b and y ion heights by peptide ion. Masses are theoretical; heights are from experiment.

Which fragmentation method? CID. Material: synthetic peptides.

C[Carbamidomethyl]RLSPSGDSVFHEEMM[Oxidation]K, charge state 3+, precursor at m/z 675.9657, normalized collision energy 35
{294.148, 15} y_2
{317.139, 8} b_2
{379.684, 12} b_7^2
{410.670, 27} y_6^2
{425.189, 19} y_3
{430.223, 8} b_3
{437.198, 12} b_8^2
{480.714, 19} b_9^2
{484.204, 42} y_7^2
{517.255, 27} b_4
{530.248, 62} b_10^2
{533.738, 12} y_8^2
{554.231, 27} y_4
{577.254, 100} y_9^2
{603.782, 23} b_11^2
{614.308, 15} b_5
{634.768, 15} y_10^2
{663.279, 31} y_11^2
{683.274, 19} y_5
{701.340, 12} b_6
{736.833, 42} b_13^2
{755.321, 12} y_13^2
{758.361, 15} b_7
{801.354, 100} b_14^2
{820.333, 65} y_6
{855.379, 8} y_15^2
{866.875, 73} b_15^2
{873.388, 92} b_8
{940.392, 69} b_16^2
{960.420, 27} b_9
{967.401, 54} y_7
{1059.489, 38} b_10
{1066.470, 15} y_8
{1206.557, 31} b_11

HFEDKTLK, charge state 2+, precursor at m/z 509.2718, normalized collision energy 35
{260.197, 8} y_2
{285.135, 46} b_2
{361.245, 23} y_3
{379.677, 8} b_6^2
{414.177, 23} b_3
{436.219, 23} b_7^2
{440.742, 38} y_7^2
{489.340, 69} y_4
{529.204, 62} b_4
{604.366, 23} y_5
{657.299, 31} b_5
{733.409, 62} y_6
{758.347, 8} b_6
{871.431, 62} b_7
{880.477, 100} y_7

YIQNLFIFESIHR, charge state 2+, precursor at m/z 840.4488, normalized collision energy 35
{277.155, 3} b_2
{312.178, 7} y_2
{405.213, 5} b_3
{425.262, 4} y_3
{512.294, 23} y_4
{519.256, 8} b_4
{524.782, 1} y_8^2
{581.324, 2} y_9^2
{632.340, 22} b_5
{638.346, 4} y_10^2
{641.337, 21} y_5
{702.375, 32} y_11^2
{753.393, 1} b_12^2
{758.917, 5} y_12^2
{779.409, 10} b_6
{788.405, 80} y_6
{892.493, 9} b_7
{901.489, 52} y_7
{1039.561, 4} b_8
{1048.557, 100} y_8
{1161.641, 17} y_9
{1168.604, 6} b_9
{1255.636, 3} b_10
{1275.684, 23} y_10
{1403.743, 10} y_11
{1505.779, 10} b_12

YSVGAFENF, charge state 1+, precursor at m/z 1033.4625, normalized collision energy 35
{407.193, 2} b_4
{409.172, 7} y_3
{478.230, 6} b_5
{556.240, 83} y_4
{625.298, 24} b_6
{627.277, 8} y_5
{684.299, 38} y_6
{754.341, 41} b_7
{783.367, 100} y_7
{868.384, 96} b_8
{870.399, 10} y_8

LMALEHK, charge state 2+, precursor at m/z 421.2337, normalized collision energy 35
{147.113, 2} y_1
{245.132, 19} b_2
{284.172, 4} y_2
{299.171, 3} y_5^2
{316.169, 7} b_3
{364.692, 11} y_6^2
{413.214, 6} y_3
{526.298, 12} y_4
{558.296, 2} b_5
{597.336, 100} y_5
{695.354, 5} b_6
{728.376, 11} y_6

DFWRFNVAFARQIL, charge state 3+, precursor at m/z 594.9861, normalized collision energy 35
{245.186, 3} y_2
{263.103, 3} b_2
{373.245, 3} y_3
{374.229, 18} y_6^2
{409.748, 12} y_7^2
{433.701, 3} b_6^2
{449.182, 2} b_3
{459.282, 4} y_8^2
{483.235, 50} b_7^2
{516.303, 1} y_9^2
{518.754, 92} b_8^2
{529.346, 22} y_4
{600.383, 9} y_5
{605.283, 2} b_4
{627.806, 7} b_10^2
{667.888, 5} y_11^2
{705.857, 8} b_11^2
{747.451, 63} y_6
{752.352, 6} b_5
{760.928, 16} y_12^2
{769.886, 100} b_12^2
{818.488, 43} y_7
{826.428, 85} b_13^2
{834.462, 2} y_13^2
{866.394, 4} b_6
{917.557, 2} y_8
{965.463, 10} b_7
{1036.500, 9} b_8

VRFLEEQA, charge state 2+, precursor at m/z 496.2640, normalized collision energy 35
{218.114, 4} y_2
{256.177, 9} b_2
{347.156, 5} y_3
{387.711, 10} b_6^2
{403.245, 1} b_3
{446.730, 3} y_7^2
{451.740, 100} b_7^2
{476.199, 5} y_4
{516.329, 19} b_4
{645.372, 25} b_5
{736.351, 9} y_6
{774.414, 16} b_6
{902.473, 3} b_7

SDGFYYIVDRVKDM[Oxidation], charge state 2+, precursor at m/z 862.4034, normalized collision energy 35
{260.088, 2} b_3
{281.080, 6} y_2
{407.156, 6} b_4
{409.175, 12} y_3
{508.244, 6} y_4
{570.219, 10} b_5
{577.797, 8} y_9^2
{658.320, 4} b_11^2
{659.329, 21} y_10^2
{664.345, 46} y_5
{722.367, 6} b_12^2
{733.283, 21} b_6
{761.374, 100} y_12^2
{779.372, 75} y_6
{818.887, 23} y_13^2
{846.367, 15} b_7
{878.440, 46} y_7
{945.435, 8} b_8
{991.524, 33} y_8
{1060.462, 12} b_9
{1154.587, 31} y_9
{1216.563, 12} b_10
{1315.632, 33} b_11
{1317.651, 12} y_10
{1443.727, 27} b_12
{1558.754, 2} b_13